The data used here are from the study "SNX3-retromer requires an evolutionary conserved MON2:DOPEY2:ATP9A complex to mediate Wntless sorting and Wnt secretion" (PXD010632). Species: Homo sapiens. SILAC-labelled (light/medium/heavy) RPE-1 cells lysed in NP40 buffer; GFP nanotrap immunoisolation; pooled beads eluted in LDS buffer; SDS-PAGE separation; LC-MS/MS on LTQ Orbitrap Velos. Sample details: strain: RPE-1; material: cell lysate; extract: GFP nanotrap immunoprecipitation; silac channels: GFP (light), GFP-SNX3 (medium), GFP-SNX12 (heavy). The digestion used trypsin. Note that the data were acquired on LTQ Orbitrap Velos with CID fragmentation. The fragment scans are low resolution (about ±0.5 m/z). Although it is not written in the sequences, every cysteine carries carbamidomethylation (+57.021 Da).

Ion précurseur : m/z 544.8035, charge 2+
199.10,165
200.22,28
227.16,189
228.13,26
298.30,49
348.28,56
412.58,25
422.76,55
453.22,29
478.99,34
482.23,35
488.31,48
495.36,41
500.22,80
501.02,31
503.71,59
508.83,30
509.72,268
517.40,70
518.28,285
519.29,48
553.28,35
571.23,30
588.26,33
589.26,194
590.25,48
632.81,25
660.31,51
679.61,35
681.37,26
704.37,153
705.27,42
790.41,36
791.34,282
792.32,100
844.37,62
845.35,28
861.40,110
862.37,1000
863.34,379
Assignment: LLASDAGLYR(+10)
Posterior probability: 99%
Monoisotopic mass: 1087.5901 Da
Intensity explained: 76%
Bonds covered: 7 of 9
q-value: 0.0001
Source protein: Versican core protein (VCAN, P13611)
Location: 120-129
Protein's organism: Homo sapiens
Fragment ions: 199.10 a2, 227.16 b2, 298.30 b3, 348.28 y2, 482.23 b5-H2O, 488.31 y9++, 500.22 b5, 501.02 b5 13C, 518.28 y4, 519.29 y4 13C, 553.28 b6-H2O, 589.26 y5, 590.25 y5 13C, 704.37 y6, 705.27 y6 13C, 791.34 y7, 792.32 y7 13C, 844.37 y8-H2O, 862.37 y8, 863.34 y8 13C